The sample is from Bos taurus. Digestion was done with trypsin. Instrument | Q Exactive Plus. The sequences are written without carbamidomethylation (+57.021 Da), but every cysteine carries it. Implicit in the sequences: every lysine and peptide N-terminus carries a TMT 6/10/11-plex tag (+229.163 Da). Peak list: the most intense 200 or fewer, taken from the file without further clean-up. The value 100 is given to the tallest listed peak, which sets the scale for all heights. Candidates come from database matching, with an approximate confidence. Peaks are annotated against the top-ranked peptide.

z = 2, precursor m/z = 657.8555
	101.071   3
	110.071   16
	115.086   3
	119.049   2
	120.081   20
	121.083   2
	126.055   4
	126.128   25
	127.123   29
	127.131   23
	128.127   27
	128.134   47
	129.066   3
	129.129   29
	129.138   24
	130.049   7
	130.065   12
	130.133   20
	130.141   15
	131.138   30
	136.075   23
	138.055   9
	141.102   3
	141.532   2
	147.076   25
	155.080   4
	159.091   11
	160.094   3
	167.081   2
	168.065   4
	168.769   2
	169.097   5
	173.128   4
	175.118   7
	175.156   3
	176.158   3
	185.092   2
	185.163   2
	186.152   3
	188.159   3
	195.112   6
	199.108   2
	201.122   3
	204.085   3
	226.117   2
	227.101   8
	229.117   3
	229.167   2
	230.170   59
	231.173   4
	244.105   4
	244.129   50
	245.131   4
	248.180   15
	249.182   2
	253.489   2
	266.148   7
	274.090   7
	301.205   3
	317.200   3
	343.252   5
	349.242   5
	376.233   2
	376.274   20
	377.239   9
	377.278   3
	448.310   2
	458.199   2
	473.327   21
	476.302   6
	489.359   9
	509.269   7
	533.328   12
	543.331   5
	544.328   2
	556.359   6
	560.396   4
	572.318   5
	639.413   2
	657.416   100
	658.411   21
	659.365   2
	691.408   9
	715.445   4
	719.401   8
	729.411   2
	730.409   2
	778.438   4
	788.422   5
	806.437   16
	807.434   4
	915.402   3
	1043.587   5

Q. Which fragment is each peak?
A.
101.07 → Imm-Q
120.08 → Imm-F
121.08 → Imm-F iso1
126.13 → reporter
127.12 → reporter
127.13 → reporter
128.13 → reporter
128.13 → reporter
129.07 → y1-18
129.13 → reporter
129.14 → reporter
130.13 → reporter
130.14 → reporter
131.14 → reporter
147.08 → y1
159.09 → Imm-W
160.09 → Imm-W iso1
226.12 → y2-18
227.10 → y2-17
230.17 → tag ion
231.17 → tag ion iso1
244.13 → y2
245.13 → y2 iso1
266.15 → internal PPA
349.24 → a1
377.24 → b1
448.31 → a2
476.30 → b2
509.27 → y5
533.33 → b3
691.41 → a4
719.40 → b4
778.44 → a5
788.42 → b5-18
806.44 → b5
807.43 → b5 iso1

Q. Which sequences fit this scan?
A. FVGWSPPAPQ
Confidence: 0.99

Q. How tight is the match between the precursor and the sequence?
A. Calculated m/z: 657.8558; error: -0.5 ppm.

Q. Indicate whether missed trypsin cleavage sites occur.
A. It has none.

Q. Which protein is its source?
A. Sushi domain-containing protein (G3N0S9), residues 71 to 80.